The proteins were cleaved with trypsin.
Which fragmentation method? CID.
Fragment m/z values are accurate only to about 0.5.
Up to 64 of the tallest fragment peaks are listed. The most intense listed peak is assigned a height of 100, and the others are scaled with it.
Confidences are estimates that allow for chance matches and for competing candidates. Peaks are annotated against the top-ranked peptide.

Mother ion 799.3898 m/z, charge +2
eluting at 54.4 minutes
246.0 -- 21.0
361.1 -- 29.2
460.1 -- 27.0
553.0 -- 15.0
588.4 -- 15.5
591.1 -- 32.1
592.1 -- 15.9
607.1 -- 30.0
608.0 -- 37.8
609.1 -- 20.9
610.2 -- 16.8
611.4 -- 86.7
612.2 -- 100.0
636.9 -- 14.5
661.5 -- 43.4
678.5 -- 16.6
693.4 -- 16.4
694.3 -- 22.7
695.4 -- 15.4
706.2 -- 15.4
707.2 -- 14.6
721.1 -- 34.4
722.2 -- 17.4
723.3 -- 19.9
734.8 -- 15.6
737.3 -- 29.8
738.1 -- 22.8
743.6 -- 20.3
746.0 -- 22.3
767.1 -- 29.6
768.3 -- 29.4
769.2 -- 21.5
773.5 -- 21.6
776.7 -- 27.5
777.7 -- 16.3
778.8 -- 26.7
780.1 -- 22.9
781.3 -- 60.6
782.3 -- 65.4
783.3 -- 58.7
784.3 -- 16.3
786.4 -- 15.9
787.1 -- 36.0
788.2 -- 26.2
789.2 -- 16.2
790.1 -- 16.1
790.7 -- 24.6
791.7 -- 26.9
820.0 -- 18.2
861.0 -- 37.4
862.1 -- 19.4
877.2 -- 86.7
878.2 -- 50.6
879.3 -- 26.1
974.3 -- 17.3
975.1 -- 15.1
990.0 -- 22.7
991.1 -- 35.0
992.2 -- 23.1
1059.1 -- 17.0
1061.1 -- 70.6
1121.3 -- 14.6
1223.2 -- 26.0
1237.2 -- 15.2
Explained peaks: y8 877.2; y8 M+1 878.2; y12^2+ 661.5; b5 608.0; b6 721.1; y5 607.1; y3 361.1; y4 460.1; y2 246.0; y7 820.0; b6 M+1 722.2; b9-NH3 974.3; y6 706.2; y10 or b10-NH3 1121.3
ID: IYAEMIGNVM(ox)VDAR (confidence 95%)
Modified residues: oxidation on M10 | Molecular formula: C68H112N18O22S2 | Calculated mass: 1596.7640 Da | Mass error: +0.7 ppm | Matched intensity: 24% | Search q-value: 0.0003 | Observed mass: 1596.765 Da | Order taken from the database: I1-Y2, A3-M5, A13-R14